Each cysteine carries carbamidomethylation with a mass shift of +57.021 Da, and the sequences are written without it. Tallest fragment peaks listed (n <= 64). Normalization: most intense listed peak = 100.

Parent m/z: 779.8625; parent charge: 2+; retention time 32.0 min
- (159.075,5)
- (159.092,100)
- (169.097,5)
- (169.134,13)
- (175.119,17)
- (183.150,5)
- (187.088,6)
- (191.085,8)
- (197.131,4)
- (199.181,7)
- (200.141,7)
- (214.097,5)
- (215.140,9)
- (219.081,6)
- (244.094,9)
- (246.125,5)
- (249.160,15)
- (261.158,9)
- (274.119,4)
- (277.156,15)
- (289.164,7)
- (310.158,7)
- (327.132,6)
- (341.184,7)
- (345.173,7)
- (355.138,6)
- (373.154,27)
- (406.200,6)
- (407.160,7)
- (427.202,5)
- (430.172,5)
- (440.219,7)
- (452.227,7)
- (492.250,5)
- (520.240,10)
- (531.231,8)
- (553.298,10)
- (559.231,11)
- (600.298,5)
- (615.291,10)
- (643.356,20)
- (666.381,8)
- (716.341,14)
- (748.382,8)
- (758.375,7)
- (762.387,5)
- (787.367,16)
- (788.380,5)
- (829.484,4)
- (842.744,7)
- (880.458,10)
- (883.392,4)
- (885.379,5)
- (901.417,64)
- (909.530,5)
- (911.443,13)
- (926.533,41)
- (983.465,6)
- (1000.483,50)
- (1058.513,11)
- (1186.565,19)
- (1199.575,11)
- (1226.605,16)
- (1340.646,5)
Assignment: ADWWVNATYYNR
Confidence in the match: confident, 99%
PTMs: none
Molecular formula: C73H95N19O20
Bond coverage: 9 of 11
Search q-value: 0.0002
Fragment annotation:
- (159.075,5) <a2>
- (159.092,100) <imm W>
- (169.097,5) <unassigned>
- (169.134,13) <unassigned>
- (175.119,17) <y1>
- (183.150,5) <unassigned>
- (187.088,6) <unassigned>
- (191.085,8) <unassigned>
- (197.131,4) <unassigned>
- (199.181,7) <unassigned>
- (200.141,7) <unassigned>
- (214.097,5) <unassigned>
- (215.140,9) <unassigned>
- (219.081,6) <unassigned>
- (244.094,9) <unassigned>
- (246.125,5) <unassigned>
- (249.160,15) <unassigned>
- (261.158,9) <unassigned>
- (274.119,4) <unassigned>
- (277.156,15) <unassigned>
- (289.164,7) <y2>
- (310.158,7) <unassigned>
- (327.132,6) <int(YY)>
- (341.184,7) <unassigned>
- (345.173,7) <unassigned>
- (355.138,6) <b3-H2O>
- (373.154,27) <b3>
- (406.200,6) <unassigned>
- (407.160,7) <unassigned>
- (427.202,5) <unassigned>
- (430.172,5) <unassigned>
- (440.219,7) <unassigned>
- (452.227,7) <y3>
- (492.250,5) <unassigned>
- (520.240,10) <unassigned>
- (531.231,8) <unassigned>
- (553.298,10) <unassigned>
- (559.231,11) <b4>
- (600.298,5) <unassigned>
- (615.291,10) <y4>
- (643.356,20) <unassigned>
- (666.381,8) <unassigned>
- (716.341,14) <y5>
- (748.382,8) <unassigned>
- (758.375,7) <unassigned>
- (762.387,5) <unassigned>
- (787.367,16) <y6>
- (788.380,5) <unassigned>
- (829.484,4) <unassigned>
- (842.744,7) <unassigned>
- (880.458,10) <unassigned>
- (883.392,4) <unassigned>
- (885.379,5) <unassigned>
- (901.417,64) <y7>
- (909.530,5) <unassigned>
- (911.443,13) <unassigned>
- (926.533,41) <unassigned>
- (983.465,6) <y8-NH3>
- (1000.483,50) <y8>
- (1058.513,11) <unassigned>
- (1186.565,19) <y9>
- (1199.575,11) <unassigned>
- (1226.605,16) <unassigned>
- (1340.646,5) <unassigned>

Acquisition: Sample details: organism: Plasmodium falciparum; strain: NF54; extract: streptavidin pull-down of biotinylated proteins; method: nanoLC-MS/MS Orbitrap Exploris 480 DDA positive mode. Protease used: trypsin. Precursor fragmentation: HCD.